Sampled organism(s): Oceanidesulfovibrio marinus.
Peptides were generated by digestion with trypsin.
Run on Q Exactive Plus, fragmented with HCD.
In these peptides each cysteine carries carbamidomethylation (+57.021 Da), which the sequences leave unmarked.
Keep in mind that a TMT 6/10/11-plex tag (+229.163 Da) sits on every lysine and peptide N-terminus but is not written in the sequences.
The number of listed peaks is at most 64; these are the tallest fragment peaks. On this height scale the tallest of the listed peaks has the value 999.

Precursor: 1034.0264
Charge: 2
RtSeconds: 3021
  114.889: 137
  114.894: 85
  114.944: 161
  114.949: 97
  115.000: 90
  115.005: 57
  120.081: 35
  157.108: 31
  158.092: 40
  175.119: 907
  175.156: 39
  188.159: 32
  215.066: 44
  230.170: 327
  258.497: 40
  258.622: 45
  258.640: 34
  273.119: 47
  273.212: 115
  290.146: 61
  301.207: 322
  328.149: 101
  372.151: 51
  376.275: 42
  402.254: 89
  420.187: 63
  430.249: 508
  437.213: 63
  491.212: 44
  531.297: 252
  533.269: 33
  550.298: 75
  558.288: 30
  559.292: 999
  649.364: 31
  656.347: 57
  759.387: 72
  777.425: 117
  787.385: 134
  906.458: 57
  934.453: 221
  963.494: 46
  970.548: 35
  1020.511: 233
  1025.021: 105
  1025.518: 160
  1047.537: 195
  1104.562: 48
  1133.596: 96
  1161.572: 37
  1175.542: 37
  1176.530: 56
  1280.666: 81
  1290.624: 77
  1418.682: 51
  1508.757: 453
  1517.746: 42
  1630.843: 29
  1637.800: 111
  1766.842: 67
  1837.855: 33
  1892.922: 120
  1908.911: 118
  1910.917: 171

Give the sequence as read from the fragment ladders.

Precursor record: m/z 1034.0264 | charge 2+ | neutral mass 2066.038 Da.

y series, C-terminal residue first, counted from water plus a proton (19.018):
y1 175.119: +156.101 = R
y2 290.146: +115.027 = D
y3 437.213: +147.067 = F
y4 550.298: +113.085 = L/I
y5 649.364: +99.066 = V
y6 777.425: +128.061 = Q
y 963.494: +186.069 = possibly W, or A + D, or E + G (order not shown)
y 1020.511: +57.017 = G
y 1133.596: +113.085 = L/I
y 1280.666: +147.070 = F
y 1508.757: +228.091 = possibly M + P, or N + N (order not shown)
y 1637.800: +129.043 = E
y 1766.842: +129.042 = E
MH+ exceeds the last y ion by 300.20, corresponding to A with the terminal +229.16

b ions: N-terminus first, starting mass one proton (1.007):
b1 301.207: +300.200 = A with the terminal +229.16
b2 430.249: +129.042 = E
b3 559.292: +129.043 = E
b4 656.347: +97.055 = P
b5 787.385: +131.038 = M
b6 934.453: +147.068 = F
b7 1047.537: +113.084 = L/I
b8 1104.562: +57.025 = G
b9 1161.572: +57.010 = G
b10 1290.624: +129.052 = E
b11 1418.682: +128.058 = Q
b12 1517.746: +99.064 = V
b13 1630.843: +113.097 = L/I
b15 1892.922: +262.079 = possibly D + F, or D + M(+15.99), or M + M (order not shown)
Step from the last b ion to MH+ less water: 156.11 = R

Calculated mass 2066.035 Da; matched peptide AEEPMFIGGEQVLFDR. Note that the steps do not separate L from I.

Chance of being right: 0.99
Peak assignments: immonium F at 120.08, y1-H2O at 157.11, y1-NH3 at 158.09, y1 at 175.12, intact tag at 230.17, y2-NH3 at 273.12, a1 at 273.21, y2 at 290.15, b1 at 301.21, GGEQ internal at 372.15, a2 at 402.25, y3-NH3 at 420.19, b2 at 430.25, y3 at 437.21, a3 at 531.30, y4-NH3 at 533.27, y4 at 550.30, b3 at 559.29, y5 at 649.36, b4 at 656.35, a5 at 759.39, y6 at 777.43, b5 at 787.39, a6 at 906.46, b6 at 934.45, y8 at 963.49, y9 at 1020.51, precursor-H2O^2 at 1025.02, precursor-NH3^2 at 1025.52, b7 at 1047.54, b8 at 1104.56, y10 at 1133.60, b9 at 1161.57, y11 at 1280.67, b10 at 1290.62, b11 at 1418.68, y13 at 1508.76, b12 at 1517.75, b13 at 1630.84, y14 at 1637.80, y15 at 1766.84, b15 at 1892.92